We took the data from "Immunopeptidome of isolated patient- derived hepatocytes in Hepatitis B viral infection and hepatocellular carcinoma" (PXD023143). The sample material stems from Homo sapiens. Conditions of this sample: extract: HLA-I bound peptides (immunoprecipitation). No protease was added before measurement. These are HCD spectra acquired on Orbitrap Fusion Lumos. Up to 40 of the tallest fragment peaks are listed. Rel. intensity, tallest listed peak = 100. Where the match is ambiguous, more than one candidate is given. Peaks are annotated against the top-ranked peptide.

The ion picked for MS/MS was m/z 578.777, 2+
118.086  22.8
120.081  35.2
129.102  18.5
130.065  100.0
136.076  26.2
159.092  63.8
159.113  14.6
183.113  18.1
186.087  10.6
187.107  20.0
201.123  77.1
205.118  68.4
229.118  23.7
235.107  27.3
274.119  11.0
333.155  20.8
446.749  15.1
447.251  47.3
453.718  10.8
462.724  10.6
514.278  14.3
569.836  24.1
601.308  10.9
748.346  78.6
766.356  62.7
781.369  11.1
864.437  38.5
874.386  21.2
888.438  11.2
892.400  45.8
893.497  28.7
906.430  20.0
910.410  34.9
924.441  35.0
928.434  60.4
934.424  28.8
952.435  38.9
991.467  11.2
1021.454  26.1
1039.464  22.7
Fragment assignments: y1 (118.086); imm(F) (120.081); imm(W) (159.092); y2-H2O (187.107); a2 (201.123); y2 (205.118); b2 (229.118); int WS (274.119); b4-H2O (514.278); b5-H2O (601.308); b6-H2O (748.346); b6 (766.356); y6 (781.369); y7-CH4SO (864.437); b7-CH4SO (888.438); a7 (924.441); y7 (928.434); b7-H2O (934.424); b7 (952.435); b8-H2O (1021.454); b8 (1039.464)
Matches:
1) EVFRSM(ox)WSV	confident, 99%
Modified residues: oxidation on M6
Monoisotopic mass: 1155.5383 Da
Matched intensity: 60%
Backbone bonds with an ion: 5 of 8
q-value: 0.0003
Protein: Synaptojanin-1 (SYNJ1, O43426)
Protein positions: 423-431
Species: Homo sapiens